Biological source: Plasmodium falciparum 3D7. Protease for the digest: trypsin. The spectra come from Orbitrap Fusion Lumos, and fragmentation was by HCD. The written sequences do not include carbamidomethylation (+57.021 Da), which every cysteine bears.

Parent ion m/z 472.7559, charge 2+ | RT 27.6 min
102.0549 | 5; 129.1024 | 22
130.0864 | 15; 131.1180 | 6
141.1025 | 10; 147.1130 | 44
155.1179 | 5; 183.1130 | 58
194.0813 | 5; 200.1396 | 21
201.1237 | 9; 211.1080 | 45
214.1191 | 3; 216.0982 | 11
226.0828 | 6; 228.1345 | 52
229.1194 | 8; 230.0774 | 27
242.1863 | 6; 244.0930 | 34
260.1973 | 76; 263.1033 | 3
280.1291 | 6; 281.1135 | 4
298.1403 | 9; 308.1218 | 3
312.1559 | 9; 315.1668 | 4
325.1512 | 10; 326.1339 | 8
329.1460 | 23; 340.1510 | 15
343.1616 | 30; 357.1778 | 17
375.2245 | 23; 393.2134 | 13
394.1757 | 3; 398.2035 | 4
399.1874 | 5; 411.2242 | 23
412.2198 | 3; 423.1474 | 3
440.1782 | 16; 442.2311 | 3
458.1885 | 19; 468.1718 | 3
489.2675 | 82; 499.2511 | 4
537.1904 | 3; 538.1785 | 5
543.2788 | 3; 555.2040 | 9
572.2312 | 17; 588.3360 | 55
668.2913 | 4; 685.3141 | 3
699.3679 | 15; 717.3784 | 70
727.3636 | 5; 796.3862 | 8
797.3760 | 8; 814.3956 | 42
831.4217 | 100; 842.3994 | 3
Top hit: LNEVNDLK, firm
Formula: C40H69N11O15 | Monoisotopic mass: 943.4975 Da | Measured neutral mass: 943.497 Da | Order not shown by the fragments: none
Annotated peaks: y1 (147.11) | y2 (260.20) | y3 (375.22) | y4 (489.27) | y5 (588.34) | y6 (717.38) | y7 (831.42) | b2 (228.13) | b3 (357.18) | b6 (685.31) | y1-H2O (129.10) | y1-NH3 (130.09) | y2-H2O (242.19) | y6-H2O (699.37) | y7-NH3 (814.40) | b2-NH3 (211.11) | b3-NH3 (340.15) | b6-NH3 (668.29) | a2 (200.14) | internal EV-CO (201.12) | internal VN (214.12) | internal NE-CO (216.10) | internal NE-H2O (226.08) | internal EV (229.12) | internal ND (230.08) | internal NE (244.09) | internal NEV-H2O (325.15) | internal VND (329.15) | internal NEV (343.16) | internal VNDL (442.23) | internal EVND (458.19) | Imm-E (102.05)